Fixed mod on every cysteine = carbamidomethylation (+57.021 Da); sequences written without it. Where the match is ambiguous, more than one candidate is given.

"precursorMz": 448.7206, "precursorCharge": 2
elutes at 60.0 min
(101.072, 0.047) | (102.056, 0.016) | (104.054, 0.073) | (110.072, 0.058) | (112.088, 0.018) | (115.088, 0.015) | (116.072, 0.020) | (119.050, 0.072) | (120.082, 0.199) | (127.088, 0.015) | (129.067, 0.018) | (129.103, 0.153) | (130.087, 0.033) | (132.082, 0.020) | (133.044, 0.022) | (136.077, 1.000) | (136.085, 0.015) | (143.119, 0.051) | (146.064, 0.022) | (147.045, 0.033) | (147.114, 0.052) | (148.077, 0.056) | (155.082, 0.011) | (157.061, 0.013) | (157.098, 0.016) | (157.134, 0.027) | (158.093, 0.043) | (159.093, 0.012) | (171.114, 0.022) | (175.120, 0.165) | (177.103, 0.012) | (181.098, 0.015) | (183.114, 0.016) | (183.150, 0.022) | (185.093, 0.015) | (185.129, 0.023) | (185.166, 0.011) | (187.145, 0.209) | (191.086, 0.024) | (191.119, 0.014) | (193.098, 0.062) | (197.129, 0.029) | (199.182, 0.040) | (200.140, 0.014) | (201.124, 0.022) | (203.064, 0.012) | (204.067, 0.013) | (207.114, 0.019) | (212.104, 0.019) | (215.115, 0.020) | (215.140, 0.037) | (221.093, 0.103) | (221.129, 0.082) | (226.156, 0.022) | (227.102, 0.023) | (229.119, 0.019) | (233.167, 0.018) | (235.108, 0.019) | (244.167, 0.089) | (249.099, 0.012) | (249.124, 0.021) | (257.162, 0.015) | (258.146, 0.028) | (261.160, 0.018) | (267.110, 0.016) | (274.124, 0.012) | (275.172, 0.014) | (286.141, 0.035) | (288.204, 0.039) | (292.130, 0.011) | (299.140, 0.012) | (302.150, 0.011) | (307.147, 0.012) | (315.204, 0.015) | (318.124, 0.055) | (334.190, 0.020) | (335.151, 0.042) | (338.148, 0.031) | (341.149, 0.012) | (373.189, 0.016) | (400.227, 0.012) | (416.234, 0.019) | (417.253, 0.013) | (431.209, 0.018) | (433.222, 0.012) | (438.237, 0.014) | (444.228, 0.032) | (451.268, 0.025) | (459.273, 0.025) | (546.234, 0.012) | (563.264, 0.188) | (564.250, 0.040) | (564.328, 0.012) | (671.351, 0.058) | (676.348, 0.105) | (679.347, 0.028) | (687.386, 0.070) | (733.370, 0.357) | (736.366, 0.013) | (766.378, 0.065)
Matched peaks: 136.077: Y immonium, 733.370: y6, 563.264: y4, 175.120: y1, 676.348: y5, 221.093: b2, 193.098: a2, 318.124: y2-NH3, 143.119: internal-GL-CO, 158.093: y1-NH3, 335.151: y2, 286.141: internal-GLD, 171.114: internal-GL, 201.124: internal-LD-CO, 133.044: C(cam) immonium, 229.119: internal-LD, 431.209: y3-NH3, 112.088: R-NH3 immonium, 274.124: internal-LC, 546.234: y4-NH3
Candidate sequences:
1) YGLDLCR (confidence 0.98)
Precursor mass error: +5.0 ppm
Intensity explained: 48%
Backbone bonds with an ion: 5 of 6
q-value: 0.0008
Protein's organism: Candida albicans

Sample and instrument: The specimen is from Candida albicans. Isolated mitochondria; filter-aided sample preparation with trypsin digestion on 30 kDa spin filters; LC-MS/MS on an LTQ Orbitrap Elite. Enzyme: trypsin. Instrument: LTQ Orbitrap Elite, HCD.